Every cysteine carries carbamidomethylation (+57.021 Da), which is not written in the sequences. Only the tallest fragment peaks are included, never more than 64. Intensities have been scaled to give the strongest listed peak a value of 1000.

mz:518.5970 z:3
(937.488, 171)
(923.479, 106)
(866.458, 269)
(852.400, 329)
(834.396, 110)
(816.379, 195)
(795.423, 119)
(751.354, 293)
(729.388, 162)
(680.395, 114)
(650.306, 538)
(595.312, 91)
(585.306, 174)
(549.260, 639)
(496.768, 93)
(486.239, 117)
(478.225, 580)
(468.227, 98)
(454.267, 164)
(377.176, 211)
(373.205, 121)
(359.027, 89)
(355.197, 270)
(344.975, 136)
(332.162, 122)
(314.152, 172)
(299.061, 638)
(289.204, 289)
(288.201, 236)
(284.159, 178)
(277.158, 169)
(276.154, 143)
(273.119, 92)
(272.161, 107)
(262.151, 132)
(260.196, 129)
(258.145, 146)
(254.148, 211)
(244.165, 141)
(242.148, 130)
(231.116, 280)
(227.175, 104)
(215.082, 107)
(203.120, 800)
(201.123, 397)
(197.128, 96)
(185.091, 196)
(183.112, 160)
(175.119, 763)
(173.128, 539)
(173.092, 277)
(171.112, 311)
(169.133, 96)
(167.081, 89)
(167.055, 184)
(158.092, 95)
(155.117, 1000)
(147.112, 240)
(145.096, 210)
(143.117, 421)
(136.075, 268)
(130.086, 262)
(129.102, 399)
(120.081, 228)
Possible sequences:
* VMTVTAVTTTATSDR (prob. 0.99)
Mods: none
Elemental formula: C63H112N18O25S
Explained intensity: 36%
Bond coverage: 9 of 14
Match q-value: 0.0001
Source protein: Hepatoma-derived growth factor-related protein 2 (Hdgfl2, Q3UMU9)
Protein positions: 125-139
Species: Mus musculus
Matched peaks: y1-NH3 = 158.092, y1 = 175.119, a2 = 203.120, b2 = 231.116, internal-VTA-H2O = 254.148, internal-VTA = 272.161, y2-NH3 = 273.119, b3-H2O = 314.152, b3 = 332.162, internal-TVTA = 373.205, y3 = 377.176, y4 = 478.225, y5 = 549.260, b6-H2O = 585.306, y6 = 650.306, y7 = 751.354, y8-H2O = 834.396, y8 = 852.400
Likely interfering peptide: VAADTFTALK, 2+, precursor 518.79. Ions: y1 = 147.112, b2 = 171.112, b3 = 242.148, y2 = 260.196, y6 = 680.395, y7 = 795.423, y8 = 866.458, y9 = 937.488

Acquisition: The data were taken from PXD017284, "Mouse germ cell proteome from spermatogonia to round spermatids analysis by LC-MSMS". Organism of origin: Mus musculus. Cleavage enzyme: trypsin. How were the spectra acquired? On Q Exactive HF, using HCD.